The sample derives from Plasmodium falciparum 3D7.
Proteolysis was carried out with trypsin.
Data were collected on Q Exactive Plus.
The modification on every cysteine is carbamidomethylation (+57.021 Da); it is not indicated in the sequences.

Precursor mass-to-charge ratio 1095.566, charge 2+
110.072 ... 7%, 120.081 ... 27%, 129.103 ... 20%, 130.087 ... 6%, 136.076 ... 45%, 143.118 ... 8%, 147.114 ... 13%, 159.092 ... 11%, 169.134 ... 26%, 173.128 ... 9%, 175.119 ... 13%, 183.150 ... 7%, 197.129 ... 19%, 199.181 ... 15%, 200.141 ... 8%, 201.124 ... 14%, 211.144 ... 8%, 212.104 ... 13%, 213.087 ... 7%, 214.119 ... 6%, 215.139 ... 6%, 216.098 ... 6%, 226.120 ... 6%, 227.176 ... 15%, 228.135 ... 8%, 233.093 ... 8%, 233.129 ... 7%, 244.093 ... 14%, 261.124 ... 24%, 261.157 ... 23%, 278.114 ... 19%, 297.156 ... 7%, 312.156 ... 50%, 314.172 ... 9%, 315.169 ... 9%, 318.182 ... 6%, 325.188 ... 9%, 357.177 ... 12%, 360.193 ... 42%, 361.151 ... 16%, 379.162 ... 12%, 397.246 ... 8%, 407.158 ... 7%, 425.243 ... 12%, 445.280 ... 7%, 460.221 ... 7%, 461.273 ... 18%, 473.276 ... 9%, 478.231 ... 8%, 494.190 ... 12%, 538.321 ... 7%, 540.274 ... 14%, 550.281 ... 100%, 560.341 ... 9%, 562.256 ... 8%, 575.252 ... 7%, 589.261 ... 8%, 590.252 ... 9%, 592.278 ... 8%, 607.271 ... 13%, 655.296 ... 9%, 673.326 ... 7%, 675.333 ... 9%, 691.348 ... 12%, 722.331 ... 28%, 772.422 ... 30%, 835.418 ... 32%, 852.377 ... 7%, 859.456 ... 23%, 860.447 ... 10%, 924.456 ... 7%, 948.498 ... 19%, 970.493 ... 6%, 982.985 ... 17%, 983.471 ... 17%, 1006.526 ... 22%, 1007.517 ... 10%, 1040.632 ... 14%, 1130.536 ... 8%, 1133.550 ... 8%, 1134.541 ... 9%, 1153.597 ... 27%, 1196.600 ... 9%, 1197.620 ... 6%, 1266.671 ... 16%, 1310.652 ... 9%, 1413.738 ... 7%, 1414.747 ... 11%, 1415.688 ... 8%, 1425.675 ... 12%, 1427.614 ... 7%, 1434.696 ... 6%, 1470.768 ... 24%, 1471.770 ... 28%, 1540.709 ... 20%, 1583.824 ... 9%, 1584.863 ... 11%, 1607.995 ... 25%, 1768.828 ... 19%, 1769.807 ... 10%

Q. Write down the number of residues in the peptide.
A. It contains 19 residues.

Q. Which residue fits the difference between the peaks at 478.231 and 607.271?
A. Gap: 129.040 | Match: glutamate (E) | Residue mass: 129.043

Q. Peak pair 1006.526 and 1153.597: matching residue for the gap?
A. The interval measures 147.071 and matches phenylalanine (F), residue mass 147.068.

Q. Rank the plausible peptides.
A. {"ISYNEIGFLFFSPDVSINK": "confident, 98%"}

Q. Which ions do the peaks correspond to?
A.
120.08 imm F
129.10 y(1)-H2O
130.09 y(1)-NH3
136.08 imm Y
147.11 y(1)
173.13 a(2)
201.12 b(2)
261.16 y(2)
297.16 int(SIN-H2O)
312.16 int(PDV)
315.17 int(SIN)
318.18 int(IGF)
357.18 int(NEI)
407.16 int(YNE)
460.22 b(4)-H2O
461.27 y(4)
478.23 b(4)
494.19 int(SYNE)
560.34 y(5)
589.26 b(5)-H2O
590.25 b(5)-NH3
607.27 b(5)
772.42 y(7)
859.46 y(8)
924.46 b(8)
1006.53 y(9)
1153.60 y(10)
1266.67 y(11)
1413.74 y(12)
1414.75 y(12) isotope
1470.77 y(13)
1471.77 y(13) isotope

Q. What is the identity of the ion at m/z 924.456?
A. Ion: b(8). m/z: 924.456. Corresponds to the first 8 residues (ISYNEIGF), charge 1+.